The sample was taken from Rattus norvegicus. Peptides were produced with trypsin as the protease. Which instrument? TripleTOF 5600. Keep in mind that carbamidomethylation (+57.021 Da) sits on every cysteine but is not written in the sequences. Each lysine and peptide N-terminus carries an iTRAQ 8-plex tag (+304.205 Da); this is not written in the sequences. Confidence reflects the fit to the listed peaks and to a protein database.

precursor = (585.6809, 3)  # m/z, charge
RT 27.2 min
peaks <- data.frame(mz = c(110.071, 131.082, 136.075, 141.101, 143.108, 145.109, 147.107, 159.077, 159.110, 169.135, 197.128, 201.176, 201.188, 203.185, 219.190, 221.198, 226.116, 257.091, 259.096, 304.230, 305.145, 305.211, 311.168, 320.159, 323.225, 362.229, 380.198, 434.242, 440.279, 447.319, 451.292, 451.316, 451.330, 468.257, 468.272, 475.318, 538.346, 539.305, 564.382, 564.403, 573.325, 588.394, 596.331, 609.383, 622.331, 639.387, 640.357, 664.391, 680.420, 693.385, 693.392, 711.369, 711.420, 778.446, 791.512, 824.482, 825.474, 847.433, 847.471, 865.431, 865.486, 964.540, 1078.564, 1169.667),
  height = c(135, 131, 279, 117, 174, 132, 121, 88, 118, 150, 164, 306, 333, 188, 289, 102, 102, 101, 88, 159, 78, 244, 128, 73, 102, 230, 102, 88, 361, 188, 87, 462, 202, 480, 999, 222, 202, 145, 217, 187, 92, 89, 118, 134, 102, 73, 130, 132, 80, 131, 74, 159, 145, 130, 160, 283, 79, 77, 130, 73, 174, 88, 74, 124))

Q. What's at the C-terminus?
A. Lysine, written K.

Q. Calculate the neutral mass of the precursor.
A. Multiplying (m/z − 1.00728) by 3 gives a neutral mass of 1754.021 Da.

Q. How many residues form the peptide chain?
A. 10 amino acid residues.

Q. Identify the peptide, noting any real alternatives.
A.
#1 YPVNSVNILK 99%

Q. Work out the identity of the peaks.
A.
136.075,Y immonium
305.211,cleaved tag
311.168,int(PVN)
440.279,a1
451.316,y1
468.272,b1
564.403,y2
664.391,b3
778.446,b4
847.471,b5-H2O
865.486,b5
964.540,b6
1078.564,b7

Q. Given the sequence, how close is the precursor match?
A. The calculated m/z equals 585.6923; accordingly, the error equals -19.5 ppm.

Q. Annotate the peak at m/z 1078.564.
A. m/z 1078.564 = b7; the first 7 residues (YPVNSVN), charge 1+.